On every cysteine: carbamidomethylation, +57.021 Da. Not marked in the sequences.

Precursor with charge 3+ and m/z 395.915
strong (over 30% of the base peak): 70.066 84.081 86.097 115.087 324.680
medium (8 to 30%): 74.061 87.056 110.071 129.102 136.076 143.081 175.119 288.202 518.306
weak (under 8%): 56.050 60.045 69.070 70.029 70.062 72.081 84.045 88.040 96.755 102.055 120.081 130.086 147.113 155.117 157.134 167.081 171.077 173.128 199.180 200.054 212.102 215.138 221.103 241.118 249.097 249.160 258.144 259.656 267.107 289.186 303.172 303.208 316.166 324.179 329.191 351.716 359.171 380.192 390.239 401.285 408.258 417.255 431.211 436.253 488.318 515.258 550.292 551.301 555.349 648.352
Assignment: KEILAITNKR
Match probability: 0.99
Alternatives: none in contention
PTMs: none; Calculated monoisotopic mass: 1184.7241 Da; Intensity explained: 40%; Source protein: Enoyl reductase (ER) domain-containing protein (TRIADDRAFT_34392, B3SE87); Observed mass: 1184.723 Da; Order not fixed by the main ion series: K1-E2, N8-K9
Identified fragments:
| m/z | ion |
|---|---|
| 86.097 | Imm-L/I |
| 84.081 | Imm-K-NH3 |
| 74.061 | Imm-T |
| 175.119 | y1 |
| 518.306 | y4 |
| 87.056 | Imm-N |
| 84.045 | Imm-E-H2O |
| 417.255 | y3 |
| 351.716 | y6 2+ |
| 408.258 | y7 2+ |
| 555.349 | b5 |
| 259.656 | y4 2+ |
| 390.239 | prec-NH3 3+ |
| 241.118 | b2-NH3 |
| 102.055 | Imm-E |
| 258.144 | b2 |

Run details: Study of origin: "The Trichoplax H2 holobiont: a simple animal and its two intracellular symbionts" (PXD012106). The analysed material came from Trichoplax sp. H2. Experimental condition: material: whole animals. Protease for the digest: trypsin. Fragmentation by HCD; spectra measured on Q Exactive.